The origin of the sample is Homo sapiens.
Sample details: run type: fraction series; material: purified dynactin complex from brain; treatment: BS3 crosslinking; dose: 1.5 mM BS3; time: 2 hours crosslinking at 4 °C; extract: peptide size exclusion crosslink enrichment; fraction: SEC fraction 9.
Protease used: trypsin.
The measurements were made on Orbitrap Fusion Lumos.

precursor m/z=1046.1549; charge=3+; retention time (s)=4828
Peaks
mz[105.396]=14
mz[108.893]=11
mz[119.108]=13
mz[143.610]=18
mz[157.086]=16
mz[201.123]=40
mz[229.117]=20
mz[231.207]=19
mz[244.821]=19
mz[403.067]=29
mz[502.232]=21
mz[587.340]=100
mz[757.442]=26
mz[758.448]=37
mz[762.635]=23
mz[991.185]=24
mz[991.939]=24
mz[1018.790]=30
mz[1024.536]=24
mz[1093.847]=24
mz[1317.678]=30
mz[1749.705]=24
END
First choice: DLSDFPSLENGMGTNDEDELSLGLPTELK
Match probability: 60%
Next best: none found
What each peak is: 587.340: y5, 757.442: y7, 229.117: b2, 201.123: a2